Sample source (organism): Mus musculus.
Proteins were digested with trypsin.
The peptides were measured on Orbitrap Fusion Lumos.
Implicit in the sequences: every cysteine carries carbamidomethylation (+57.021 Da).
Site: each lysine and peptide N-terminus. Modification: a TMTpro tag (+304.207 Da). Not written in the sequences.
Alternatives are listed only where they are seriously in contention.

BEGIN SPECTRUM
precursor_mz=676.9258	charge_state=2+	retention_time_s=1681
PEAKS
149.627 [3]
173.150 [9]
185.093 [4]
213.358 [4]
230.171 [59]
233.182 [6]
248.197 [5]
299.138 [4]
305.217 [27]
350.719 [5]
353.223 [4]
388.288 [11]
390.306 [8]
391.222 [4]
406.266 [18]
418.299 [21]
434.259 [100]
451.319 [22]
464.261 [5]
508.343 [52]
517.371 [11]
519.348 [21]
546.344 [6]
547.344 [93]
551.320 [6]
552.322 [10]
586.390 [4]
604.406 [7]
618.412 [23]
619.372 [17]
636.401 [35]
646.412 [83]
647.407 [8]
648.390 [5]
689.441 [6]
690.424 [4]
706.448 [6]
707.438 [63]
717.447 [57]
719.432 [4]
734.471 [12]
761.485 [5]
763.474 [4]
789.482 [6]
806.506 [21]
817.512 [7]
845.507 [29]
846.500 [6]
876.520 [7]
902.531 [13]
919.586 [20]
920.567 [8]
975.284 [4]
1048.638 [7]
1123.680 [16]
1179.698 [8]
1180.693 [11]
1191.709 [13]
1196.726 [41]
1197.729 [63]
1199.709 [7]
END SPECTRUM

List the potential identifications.
ELVAQGK
ID confidence: firm

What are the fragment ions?
mz,ion
434.259,b1+
547.344,b2+
646.412,b3+
707.438,y4+
717.447,b4+
508.343,y2+
636.401,y3+
845.507,b5+
305.217,whole tag
618.412,a3+
451.319,y1+
806.506,y5+
519.348,a2+
919.586,y6+
406.266,a1+
619.372,y3-NH3+
902.531,b6+
817.512,a5+
789.482,y5-NH3+

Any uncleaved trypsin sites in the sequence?
Zero.